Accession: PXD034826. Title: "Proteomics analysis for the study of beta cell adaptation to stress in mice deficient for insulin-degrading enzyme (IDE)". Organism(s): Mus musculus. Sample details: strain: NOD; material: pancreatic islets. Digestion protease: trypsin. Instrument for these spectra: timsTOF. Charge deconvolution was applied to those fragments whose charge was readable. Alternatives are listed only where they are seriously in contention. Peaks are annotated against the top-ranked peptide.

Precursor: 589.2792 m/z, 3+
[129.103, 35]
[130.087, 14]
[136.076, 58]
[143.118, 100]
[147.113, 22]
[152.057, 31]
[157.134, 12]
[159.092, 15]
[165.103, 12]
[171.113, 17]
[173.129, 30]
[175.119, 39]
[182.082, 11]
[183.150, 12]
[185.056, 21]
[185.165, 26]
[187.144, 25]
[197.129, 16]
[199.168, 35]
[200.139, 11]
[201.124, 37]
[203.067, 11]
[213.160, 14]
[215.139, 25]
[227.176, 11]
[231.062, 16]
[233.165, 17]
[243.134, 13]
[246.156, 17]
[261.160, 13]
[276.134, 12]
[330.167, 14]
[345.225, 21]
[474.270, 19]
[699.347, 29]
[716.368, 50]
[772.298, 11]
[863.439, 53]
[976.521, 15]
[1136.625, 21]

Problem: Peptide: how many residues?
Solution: Residue count: 15.

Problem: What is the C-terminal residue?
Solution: Arginine (R).

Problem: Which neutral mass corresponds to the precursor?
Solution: Using (m/z − 1.00728) × 3, the mass is 1764.816 Da.

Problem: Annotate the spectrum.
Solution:
- y1, 175.119
- y2, 246.156
- y3, 345.225
- y4, 474.270
- y6, 716.368
- y7, 863.439
- y8, 976.521
- b2, 231.062
- y6-NH3, 699.347
- b7-H2O, 772.298
- a2, 203.067
- internal-ESL, 330.167

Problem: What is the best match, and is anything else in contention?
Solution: DDTESLEIFQNEVAR - 99%

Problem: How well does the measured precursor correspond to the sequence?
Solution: Computed m/z 589.2795, giving -0.5 ppm error.

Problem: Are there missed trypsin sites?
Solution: No, none.

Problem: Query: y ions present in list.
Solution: y1, y2, y3, y4, y6, y7 and y8.

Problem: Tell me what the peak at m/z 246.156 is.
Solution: The peak at m/z 246.156 is assigned to y2, which represents the last 2 residues (AR), charge 1+.